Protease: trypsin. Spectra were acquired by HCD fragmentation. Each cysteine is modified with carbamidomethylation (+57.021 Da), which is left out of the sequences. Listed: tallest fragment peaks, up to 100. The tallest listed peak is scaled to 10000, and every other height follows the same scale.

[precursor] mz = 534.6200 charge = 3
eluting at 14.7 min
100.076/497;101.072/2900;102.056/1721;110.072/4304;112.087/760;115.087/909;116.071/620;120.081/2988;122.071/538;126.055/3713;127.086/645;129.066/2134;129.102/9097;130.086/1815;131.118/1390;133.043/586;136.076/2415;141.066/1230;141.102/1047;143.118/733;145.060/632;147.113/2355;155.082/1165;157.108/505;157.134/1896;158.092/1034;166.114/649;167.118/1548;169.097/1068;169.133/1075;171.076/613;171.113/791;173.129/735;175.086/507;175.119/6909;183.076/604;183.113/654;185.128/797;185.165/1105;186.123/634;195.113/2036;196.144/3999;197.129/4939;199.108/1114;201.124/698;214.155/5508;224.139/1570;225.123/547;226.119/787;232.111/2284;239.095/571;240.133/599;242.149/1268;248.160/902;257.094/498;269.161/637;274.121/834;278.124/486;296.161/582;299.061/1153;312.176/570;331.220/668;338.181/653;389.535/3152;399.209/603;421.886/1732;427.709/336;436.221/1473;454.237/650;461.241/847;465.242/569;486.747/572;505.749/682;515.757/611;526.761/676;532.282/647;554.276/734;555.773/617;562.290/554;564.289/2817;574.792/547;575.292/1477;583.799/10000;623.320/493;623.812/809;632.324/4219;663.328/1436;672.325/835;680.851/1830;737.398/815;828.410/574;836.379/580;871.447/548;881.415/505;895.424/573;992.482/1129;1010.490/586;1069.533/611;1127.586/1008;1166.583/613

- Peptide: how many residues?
  Its length is 14 residues.

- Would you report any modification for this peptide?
  Nope.

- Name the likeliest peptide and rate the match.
  QLPPPPTPANEERR [0.99]

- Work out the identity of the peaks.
  175.119: y1, 331.220: y2, 166.114: y2 2+, 436.221: y7 2+, 486.747: y8 2+, 1069.533: y9, 1166.583: y10, 583.799: y10 2+, 632.324: y11 2+, 421.886: y11 3+, 680.851: y12 2+, 454.237: y12 3+, 737.398: y13 2+, 242.149: b2, 157.108: y1-H2O, 158.092: y1-NH3, 427.709: y7-NH3 2+, 526.761: y9-NH3 2+, 574.792: y10-H2O 2+, 575.292: y10-NH3 2+, 623.320: y11-H2O 2+, 623.812: y11-NH3 2+, 224.139: b2-H2O, 225.123: b2-NH3, 101.072: a1, 214.155: a2, 296.161: int. PPT, 102.056: E immonium, 112.087: R-NH3 immonium